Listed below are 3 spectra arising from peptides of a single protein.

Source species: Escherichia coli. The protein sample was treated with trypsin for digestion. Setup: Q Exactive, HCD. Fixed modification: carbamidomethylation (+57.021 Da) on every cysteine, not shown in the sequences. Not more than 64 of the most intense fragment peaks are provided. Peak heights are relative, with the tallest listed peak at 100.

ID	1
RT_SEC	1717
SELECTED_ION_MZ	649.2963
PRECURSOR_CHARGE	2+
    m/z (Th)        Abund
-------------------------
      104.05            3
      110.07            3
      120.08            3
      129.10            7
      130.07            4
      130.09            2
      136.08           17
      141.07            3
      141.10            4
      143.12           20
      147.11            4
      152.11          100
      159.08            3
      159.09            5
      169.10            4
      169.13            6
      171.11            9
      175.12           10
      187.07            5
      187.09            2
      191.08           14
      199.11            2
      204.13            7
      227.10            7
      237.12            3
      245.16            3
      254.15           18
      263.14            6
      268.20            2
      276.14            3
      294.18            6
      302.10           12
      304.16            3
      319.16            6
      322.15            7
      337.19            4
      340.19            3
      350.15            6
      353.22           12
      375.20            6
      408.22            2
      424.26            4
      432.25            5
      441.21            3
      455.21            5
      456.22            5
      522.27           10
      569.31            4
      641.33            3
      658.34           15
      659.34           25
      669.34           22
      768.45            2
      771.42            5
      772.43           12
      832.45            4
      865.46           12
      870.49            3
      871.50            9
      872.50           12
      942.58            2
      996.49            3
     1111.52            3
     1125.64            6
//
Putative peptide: ADDMK[+68.0262]FFAER 99%
Identified fragments: imm. M at 104.05, imm. F at 120.08, a2 at 159.08, y1 at 175.12, b2 at 187.07, b3 at 302.10, y2 at 304.16, y3 at 375.20, y4 at 522.27, y5 at 669.34, y6 at 865.46, y7 at 996.49, y8 at 1111.52

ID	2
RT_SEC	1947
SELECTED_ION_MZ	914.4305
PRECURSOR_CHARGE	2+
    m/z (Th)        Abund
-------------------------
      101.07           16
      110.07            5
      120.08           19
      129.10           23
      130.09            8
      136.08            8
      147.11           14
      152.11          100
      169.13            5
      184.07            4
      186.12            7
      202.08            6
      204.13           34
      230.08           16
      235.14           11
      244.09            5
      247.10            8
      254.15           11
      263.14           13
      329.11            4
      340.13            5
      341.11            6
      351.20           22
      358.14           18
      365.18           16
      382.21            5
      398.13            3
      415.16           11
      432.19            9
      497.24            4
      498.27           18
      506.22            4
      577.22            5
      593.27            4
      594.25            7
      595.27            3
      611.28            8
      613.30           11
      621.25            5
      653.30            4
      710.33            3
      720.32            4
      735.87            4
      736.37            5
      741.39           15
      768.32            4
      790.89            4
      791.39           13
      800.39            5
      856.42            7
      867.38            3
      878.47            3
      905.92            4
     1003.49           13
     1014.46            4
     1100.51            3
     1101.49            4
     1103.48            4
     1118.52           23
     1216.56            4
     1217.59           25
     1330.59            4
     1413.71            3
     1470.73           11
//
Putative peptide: NDQGK[+68.0262]VDFDKDFFGK 99%
Identified fragments: imm. Q at 101.07, imm. F at 120.08, y1-H2O at 129.10, y1-NH3 at 130.09, y1 at 147.11, y2-H2O at 186.12, a2 at 202.08, y2 at 204.13, b2 at 230.08, int DQ at 244.09, int GK[+68.0262] at 254.15, b3-H2O at 340.13, b3-NH3 at 341.11, y3 at 351.20, b3 at 358.14, int QGK[+68.0262] at 382.21, b4-NH3 at 398.13, b4 at 415.16, y4 at 498.27, int DFDK at 506.22, b5-H2O at 593.27, b5-NH3 at 594.25, b5 at 611.28, y5 at 613.30, y12^2+ at 735.87, y12^2+ 13C at 736.37, y6 at 741.39, y13-H2O^2+ at 790.89, y13-NH3^2+ at 791.39, y7 at 856.42, prec-NH3^2+ at 905.92, y8 at 1003.49, y9-H2O at 1100.51, y9-NH3 at 1101.49, y9 at 1118.52, y10 at 1217.59, b11 at 1330.59, y11 at 1413.71, y12 at 1470.73

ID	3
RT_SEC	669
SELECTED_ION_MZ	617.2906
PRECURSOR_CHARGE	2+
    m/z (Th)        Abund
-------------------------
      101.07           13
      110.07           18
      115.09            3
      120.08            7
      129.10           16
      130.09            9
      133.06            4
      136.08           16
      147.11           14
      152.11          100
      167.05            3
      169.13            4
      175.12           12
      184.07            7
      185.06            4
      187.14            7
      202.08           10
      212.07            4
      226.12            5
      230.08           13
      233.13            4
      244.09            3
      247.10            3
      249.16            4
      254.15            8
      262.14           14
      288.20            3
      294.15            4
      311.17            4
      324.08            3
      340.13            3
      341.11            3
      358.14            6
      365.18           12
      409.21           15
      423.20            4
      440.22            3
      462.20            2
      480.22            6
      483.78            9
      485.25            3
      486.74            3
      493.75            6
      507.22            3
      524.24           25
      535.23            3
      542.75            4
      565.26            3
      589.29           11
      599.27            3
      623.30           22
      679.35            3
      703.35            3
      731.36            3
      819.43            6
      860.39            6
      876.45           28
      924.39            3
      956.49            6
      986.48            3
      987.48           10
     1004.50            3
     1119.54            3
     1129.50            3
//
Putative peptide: NDQGK[+68.0262]VDFDK 99%
Identified fragments: imm. Q at 101.07, imm. F at 120.08, y1-H2O at 129.10, y1-NH3 at 130.09, y1 at 147.11, a2 at 202.08, b2-H2O at 212.07, b2 at 230.08, y2 at 262.14, b3-H2O at 340.13, b3-NH3 at 341.11, b3 at 358.14, y3 at 409.21, y8-H2O^2+ at 493.75, y4 at 524.24, y5 at 623.30, y6 at 819.43, y7 at 876.45, y8-NH3 at 987.48, y8 at 1004.50, y9 at 1119.54

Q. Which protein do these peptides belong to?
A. Asparagine--tRNA ligase (asnS, P58694).

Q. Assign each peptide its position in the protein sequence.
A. NDQGKVDFDK (190-199), NDQGKVDFDKDFFGK (190-204), ADDMKFFAER (282-291).

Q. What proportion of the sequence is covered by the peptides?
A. Of the 466 residues in the protein, the peptides cover 25, or 5%.